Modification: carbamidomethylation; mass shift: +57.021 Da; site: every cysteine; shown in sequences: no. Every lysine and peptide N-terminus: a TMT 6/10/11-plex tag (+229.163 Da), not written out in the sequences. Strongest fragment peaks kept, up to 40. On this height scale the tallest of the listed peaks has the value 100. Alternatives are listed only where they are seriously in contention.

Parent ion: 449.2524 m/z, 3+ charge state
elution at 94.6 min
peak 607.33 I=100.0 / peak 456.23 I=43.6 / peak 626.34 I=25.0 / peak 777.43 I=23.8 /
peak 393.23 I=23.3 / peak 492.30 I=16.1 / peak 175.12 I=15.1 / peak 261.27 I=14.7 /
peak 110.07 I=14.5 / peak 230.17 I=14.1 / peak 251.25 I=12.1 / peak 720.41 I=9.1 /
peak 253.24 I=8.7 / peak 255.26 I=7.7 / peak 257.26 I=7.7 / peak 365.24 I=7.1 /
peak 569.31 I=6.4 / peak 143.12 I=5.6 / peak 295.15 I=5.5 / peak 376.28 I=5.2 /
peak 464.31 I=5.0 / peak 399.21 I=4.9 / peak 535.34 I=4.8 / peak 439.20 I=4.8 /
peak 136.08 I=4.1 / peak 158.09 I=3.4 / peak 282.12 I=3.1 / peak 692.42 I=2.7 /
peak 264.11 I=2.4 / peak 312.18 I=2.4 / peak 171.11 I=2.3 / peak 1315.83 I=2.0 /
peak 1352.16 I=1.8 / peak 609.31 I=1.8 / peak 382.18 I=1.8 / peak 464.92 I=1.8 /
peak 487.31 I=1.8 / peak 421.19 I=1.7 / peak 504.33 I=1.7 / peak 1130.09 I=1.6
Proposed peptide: YVDLGLGSHR
Chance of being right: 99%
Mods: only the fixed ones
Error: +0.1 ppm
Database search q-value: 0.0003
Precursor neutral mass: 1344.735 Da
Residues whose order the peaks leave open: none
Fragment assignments: {"175.12": "y1", "312.18": "y2", "399.21": "y3", "456.23": "y4", "569.31": "y5", "626.34": "y6", "393.23": "b1", "492.30": "b2", "607.33": "b3", "720.41": "b4", "777.43": "b5", "158.09": "y1-NH3", "295.15": "y2-NH3", "382.18": "y3-NH3", "439.20": "y4-NH3", "609.31": "y6-NH3", "365.24": "a1", "464.31": "a2", "692.42": "a4", "143.12": "internal LG-CO", "171.11": "internal LG", "264.11": "internal GSH-H2O", "282.12": "internal GSH", "110.07": "H immonium", "136.08": "Y immonium", "230.17": "whole tag"}

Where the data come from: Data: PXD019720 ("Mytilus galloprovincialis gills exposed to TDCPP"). The sample was obtained from Mytilus galloprovincialis. The sample: run type: fraction series; material: gills; mixed conditions: control, solvent control (acetone) and TDCPP 10 µg/L at 7 and 28 days; extract: high pH reversed-phase peptide fraction; fraction: fraction 5. Digestion was done with trypsin. The mass spectrometer used for acquisition was LTQ Orbitrap Elite.